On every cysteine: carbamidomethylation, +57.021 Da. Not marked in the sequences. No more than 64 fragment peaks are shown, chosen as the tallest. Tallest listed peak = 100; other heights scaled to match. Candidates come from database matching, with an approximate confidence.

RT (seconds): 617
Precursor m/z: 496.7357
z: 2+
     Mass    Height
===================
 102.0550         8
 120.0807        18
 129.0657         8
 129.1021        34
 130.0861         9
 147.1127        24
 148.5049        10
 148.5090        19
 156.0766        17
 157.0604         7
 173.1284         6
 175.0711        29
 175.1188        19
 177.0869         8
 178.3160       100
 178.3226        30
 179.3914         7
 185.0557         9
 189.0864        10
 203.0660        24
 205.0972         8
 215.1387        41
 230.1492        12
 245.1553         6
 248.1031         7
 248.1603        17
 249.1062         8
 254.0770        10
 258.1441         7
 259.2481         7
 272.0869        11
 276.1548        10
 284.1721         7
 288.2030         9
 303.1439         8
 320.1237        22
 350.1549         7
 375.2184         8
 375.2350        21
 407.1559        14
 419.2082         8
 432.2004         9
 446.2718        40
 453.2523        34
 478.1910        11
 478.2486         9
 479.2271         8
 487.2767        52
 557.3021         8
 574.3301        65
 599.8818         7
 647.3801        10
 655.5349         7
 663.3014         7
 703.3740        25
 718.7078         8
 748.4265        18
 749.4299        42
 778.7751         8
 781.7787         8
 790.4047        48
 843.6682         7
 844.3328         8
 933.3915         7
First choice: DSSEQASIR
Est. probability: 0.99
Alternatives: -
Chemical formula: C38H65N13O18
Theoretical neutral mass: 991.4571 Da
Precursor mass error: -0.2 ppm
Precursor neutral mass: 991.457 Da
Stretches of unproven order: D1-S2
Fragment assignments:
y5+ 574.33
y7+ 790.40
y4+ 446.27
a2+ 175.07
y6+ 703.37
b2+ 203.07
y3+ 375.24
y1+ 175.12
b3-H2O+ 272.09
b2-H2O+ 185.06
y2+ 288.20
y5-NH3+ 557.30
imm(E) 102.06

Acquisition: Conditions of this sample: organism: Homo sapiens; method: Orbitrap Fusion Lumos, trypsin digest, EThcD. Digested with trypsin. The fragmentation method was HCD.